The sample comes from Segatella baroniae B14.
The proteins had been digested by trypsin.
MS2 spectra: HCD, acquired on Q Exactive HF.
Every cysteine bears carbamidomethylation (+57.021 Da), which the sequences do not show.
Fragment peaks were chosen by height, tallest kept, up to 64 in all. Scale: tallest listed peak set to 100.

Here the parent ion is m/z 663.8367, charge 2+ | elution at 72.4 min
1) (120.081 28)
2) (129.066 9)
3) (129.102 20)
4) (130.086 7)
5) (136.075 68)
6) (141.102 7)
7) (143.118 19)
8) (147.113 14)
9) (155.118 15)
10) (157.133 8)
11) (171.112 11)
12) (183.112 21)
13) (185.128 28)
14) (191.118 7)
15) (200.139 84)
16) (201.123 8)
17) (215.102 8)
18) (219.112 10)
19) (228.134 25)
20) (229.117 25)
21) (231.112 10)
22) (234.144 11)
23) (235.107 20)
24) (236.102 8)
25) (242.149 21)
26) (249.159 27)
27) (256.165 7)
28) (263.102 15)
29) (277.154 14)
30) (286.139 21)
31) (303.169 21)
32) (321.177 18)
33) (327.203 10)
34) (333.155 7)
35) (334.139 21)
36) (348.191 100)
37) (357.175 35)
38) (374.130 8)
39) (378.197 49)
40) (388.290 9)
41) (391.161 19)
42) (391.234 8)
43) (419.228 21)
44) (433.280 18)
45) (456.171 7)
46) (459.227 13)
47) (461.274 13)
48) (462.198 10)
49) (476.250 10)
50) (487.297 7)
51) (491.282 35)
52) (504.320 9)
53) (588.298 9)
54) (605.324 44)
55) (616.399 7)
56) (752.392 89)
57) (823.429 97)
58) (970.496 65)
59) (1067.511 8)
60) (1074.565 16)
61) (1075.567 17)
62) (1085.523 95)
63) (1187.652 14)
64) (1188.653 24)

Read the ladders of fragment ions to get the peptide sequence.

For the precursor at m/z 663.8367 in charge state 2+, the neutral mass is 1325.659 Da.

Starting from water plus a proton (19.018), the y series reads from the C-terminus:
y1 147.113: +128.095 = K
y2 234.144: +87.031 = S
y3 321.177: +87.033 = S
y4 378.197: +57.020 = G
y5 491.282: +113.085 = L/I
y6 605.324: +114.042 = N
y7 752.392: +147.068 = F
y8 823.429: +71.037 = A
y9 970.496: +147.067 = F
y10 1085.523: +115.027 = D
The last y ion falls 241.14 short of MH+, which corresponds to a gap that fits L/I + Q (order open)

Beginning at a proton (1.007), read the b ions from the N-terminus:
b? 129.066: +128.059 = a gap that fits Q, or A + G (order open)
b? 242.149: +113.083 = L/I
b? 357.175: +115.026 = D

Putting the steps together: (128.059 Da)LDFAFNLGSSK. This is not a full sequence. Leu and Ile weigh the same, so both are written L.

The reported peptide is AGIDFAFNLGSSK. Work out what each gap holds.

128.059 = AG (calculated 128.059)
Whole peptide: calculated 1325.662 Da, measured 1325.659.

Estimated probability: 0.99
Assigned peaks: 147.113 y1+; 234.144 y2+; 321.177 y3+; 378.197 y4+; 491.282 y5+; 605.324 y6+; 303.169 y6++; 752.392 y7+; 823.429 y8+; 970.496 y9+; 1085.523 y10+; 129.066 b2+; 242.149 b3+; 357.175 b4+; 129.102 y1-H2O+; 130.086 y1-NH3+; 588.298 y6-NH3+; 1067.511 y10-H2O+; 143.118 int GI-CO; 171.112 int GI; 191.118 int FA-CO; 201.123 int ID-CO; 219.112 int FA; 229.117 int ID; 235.107 int DF-CO; 263.102 int DF; 286.139 int GID; 333.155 int AFN; 334.139 int DFA; 120.081 imm. F
Probable co-eluting peptide: NLVDSNGVIDEDVLDKLK (3+, m/z 662.68): 228.134 b2+; 327.203 b3+; 388.290 y3+; 616.399 y5+; 1074.565 y9+; 1187.652 y10+